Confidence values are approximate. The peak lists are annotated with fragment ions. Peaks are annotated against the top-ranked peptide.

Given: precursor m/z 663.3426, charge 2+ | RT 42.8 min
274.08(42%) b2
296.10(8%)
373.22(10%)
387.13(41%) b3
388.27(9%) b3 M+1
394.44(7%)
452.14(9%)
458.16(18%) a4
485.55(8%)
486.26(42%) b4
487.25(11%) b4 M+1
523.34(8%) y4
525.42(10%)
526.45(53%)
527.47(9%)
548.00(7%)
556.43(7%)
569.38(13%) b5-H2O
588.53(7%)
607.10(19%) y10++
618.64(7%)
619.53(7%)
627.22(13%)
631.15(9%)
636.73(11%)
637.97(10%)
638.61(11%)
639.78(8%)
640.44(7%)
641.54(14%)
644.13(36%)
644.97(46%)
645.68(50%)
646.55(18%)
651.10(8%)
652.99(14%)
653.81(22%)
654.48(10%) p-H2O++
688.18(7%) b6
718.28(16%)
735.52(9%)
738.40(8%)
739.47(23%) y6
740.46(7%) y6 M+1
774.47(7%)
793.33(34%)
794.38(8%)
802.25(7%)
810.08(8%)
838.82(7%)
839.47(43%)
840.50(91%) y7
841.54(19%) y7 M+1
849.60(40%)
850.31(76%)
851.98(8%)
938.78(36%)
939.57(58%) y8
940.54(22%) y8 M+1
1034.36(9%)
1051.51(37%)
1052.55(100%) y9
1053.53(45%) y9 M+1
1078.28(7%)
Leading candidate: IC[Carbamidomethyl]LVTTN[Deamidated]FQTK (prob. 0.55); IC[Carbamidomethyl]LVTTNFQ[Deamidated]TK (prob. 0.45)
The doubt is over which residue is modified.

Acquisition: Proteins were cut into peptides with trypsin. MS/MS on LTQ Orbitrap, fragmentation by CID. Low-resolution MS/MS; allow 0.5 m/z on fragment masses.